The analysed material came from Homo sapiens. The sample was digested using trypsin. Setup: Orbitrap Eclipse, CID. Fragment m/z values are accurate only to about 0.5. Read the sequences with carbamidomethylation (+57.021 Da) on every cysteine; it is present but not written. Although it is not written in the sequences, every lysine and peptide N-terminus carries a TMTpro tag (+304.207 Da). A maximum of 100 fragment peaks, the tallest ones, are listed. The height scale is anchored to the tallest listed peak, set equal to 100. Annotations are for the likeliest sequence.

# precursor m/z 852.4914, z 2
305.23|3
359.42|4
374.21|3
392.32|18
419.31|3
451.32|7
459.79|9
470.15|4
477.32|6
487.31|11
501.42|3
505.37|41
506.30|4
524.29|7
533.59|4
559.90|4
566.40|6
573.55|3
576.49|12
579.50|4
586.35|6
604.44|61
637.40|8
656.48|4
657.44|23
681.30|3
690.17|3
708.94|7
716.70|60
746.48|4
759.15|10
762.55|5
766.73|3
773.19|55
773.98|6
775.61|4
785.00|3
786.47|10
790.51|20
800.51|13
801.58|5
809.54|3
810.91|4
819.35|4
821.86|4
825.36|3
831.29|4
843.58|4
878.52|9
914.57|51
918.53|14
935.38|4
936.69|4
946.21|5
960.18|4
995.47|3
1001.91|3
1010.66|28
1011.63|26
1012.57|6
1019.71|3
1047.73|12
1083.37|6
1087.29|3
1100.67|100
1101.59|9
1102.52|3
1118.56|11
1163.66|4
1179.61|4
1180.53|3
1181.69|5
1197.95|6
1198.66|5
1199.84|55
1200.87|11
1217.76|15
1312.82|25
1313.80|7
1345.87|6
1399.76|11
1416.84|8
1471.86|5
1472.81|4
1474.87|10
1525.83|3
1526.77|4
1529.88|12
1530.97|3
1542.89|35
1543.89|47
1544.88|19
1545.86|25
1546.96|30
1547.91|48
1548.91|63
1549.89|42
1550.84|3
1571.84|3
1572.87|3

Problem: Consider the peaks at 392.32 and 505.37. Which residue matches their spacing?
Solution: Difference 113.05, in line with leucine or isoleucine (L/I) (residue mass 113.08).

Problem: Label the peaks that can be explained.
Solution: y3 +ALR at 359.42, y4 +Q at 487.31, y6 +AV at 657.44, y7 +E at 786.47, y9 +GA at 914.57, y10 +W at 1100.67, y11 +V at 1199.84, y12 +L at 1312.82, b1 +S at 392.32, b2 +L at 505.37, b3 +V at 604.44, b4 +W at 790.51, b6 +GA at 918.53, b7 +E at 1047.73, b8 +A at 1118.56, b9 +V at 1217.76, b10 +Q at 1345.87, b11 +A at 1416.84, b12 +L at 1529.88, y11-H2O at 1181.69, b11-NH3 at 1399.76, a2 at 477.32, a3 at 576.49, a4 at 762.55, parent-H2O++ at 843.58, b2 M+1 at 506.30, y10 M+1 at 1101.59, y11 M+1 at 1200.87, y12 M+1 at 1313.80, b12 M+1 at 1530.97

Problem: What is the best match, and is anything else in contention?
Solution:
#1 SLVWGAEAVQALR, confident, 99%

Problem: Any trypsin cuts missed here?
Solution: No site was missed.

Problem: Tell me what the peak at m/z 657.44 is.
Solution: Peak at m/z 657.44, assigned y6: the last 6 residues (AVQALR), charge 1+.

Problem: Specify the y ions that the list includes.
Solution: y3, y4, y6, y7, y9, y10, y11 and y12.

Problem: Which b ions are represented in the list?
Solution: b1, b2, b3, b4, b6, b7, b8, b9, b10, b11 and b12.